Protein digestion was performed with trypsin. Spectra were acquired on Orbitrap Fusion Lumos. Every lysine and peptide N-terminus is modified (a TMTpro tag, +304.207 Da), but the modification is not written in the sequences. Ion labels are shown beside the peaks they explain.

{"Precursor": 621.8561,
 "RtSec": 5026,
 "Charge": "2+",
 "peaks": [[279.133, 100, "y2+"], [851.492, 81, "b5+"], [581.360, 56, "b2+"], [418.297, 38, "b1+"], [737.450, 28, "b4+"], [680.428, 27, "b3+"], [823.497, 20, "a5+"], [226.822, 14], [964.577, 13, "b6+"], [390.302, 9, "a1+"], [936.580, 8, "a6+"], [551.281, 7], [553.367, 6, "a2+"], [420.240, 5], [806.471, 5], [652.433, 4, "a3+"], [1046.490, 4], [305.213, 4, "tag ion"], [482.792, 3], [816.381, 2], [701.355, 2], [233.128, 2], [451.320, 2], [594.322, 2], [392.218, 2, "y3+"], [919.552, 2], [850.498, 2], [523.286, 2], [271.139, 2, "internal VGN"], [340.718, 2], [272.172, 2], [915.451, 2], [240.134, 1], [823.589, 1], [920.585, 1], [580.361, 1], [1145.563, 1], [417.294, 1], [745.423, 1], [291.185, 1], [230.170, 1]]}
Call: LYVGNLPY
P(correct): 99%
Modifications: only the fixed ones; Theoretical neutral mass: 1241.6981 Da; Precursor error: -0.3 ppm; Share of listed intensity explained: 85%; Cleavages seen: 6 of 7; From protein: RNA-binding protein (rbp, Q6MQW4); Taxon: Bdellovibrio bacteriovorus; Measured neutral mass: 1241.698 Da; Specificity: one end was not made by the enzyme; Residues whose order the peaks leave open: P7-Y8